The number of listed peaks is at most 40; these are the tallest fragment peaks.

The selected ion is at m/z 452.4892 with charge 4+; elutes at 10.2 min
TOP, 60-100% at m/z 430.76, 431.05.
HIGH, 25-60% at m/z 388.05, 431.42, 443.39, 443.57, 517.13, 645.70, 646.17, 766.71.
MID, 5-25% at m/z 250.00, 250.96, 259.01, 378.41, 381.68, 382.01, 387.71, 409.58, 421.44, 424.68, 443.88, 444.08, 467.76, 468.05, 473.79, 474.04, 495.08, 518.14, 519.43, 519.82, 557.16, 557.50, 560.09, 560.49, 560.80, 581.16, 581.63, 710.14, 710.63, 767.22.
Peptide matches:
#1 HLHEGAKSETAEELKK (0.99)
Modifications: none
Precursor error: +0.3 ppm
Protein: Apolipoprotein L1 (APOL1, O14791)
Position in protein: 358-373
Matched peaks: {"646.17": "y5", "495.08": "b9^2+", "581.16": "b11^2+ +TA", "766.71": "b14^2+ +EEL", "259.01": "b4^2+ or y4^2+", "388.05": "y3 or b3", "517.13": "y4 or b4", "645.70": "y12^2+ or b12^2+", "710.14": "b13^2+ or y13^2+"}

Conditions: Material from Homo sapiens was analysed. The protease used was trypsin. Measured on LTQ Orbitrap Velos (CID). Fragment masses are of low resolution, good to about 0.5 m/z.